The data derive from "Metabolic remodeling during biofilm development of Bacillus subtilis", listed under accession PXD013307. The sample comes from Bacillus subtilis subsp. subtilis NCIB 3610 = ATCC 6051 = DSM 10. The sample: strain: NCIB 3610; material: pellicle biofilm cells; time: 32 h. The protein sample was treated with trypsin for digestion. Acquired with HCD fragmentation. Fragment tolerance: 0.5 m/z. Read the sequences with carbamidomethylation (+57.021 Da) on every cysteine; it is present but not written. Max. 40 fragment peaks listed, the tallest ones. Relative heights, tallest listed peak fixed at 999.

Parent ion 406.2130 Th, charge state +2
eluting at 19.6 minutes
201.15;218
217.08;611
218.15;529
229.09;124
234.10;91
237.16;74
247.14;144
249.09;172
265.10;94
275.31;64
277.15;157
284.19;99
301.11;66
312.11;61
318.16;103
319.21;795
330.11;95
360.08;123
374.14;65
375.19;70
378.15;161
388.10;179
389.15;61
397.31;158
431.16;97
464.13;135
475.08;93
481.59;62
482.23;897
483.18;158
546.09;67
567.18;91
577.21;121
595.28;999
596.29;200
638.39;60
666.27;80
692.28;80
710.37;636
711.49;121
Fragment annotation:
319.21,y3 +TAK
482.23,y4 +Y
595.28,y5 +I
710.37,y6 +D
217.08,b2 +TD
330.11,b3 +I
201.15,y2-NH3
301.11,y3-H2O
692.28,y6-H2O
312.11,b3-H2O
397.31,p-H2O²⁺
483.18,y4 isotope
596.29,y5 isotope
711.49,y6 isotope
Best candidate: TDIYTAK - firm, 99%
Modifications: none
Error: -1.1 ppm
Matched intensity: 62%
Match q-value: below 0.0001
Source protein: Putative lipoprotein YvcA (yvcA, O06965)
Species: Bacillus subtilis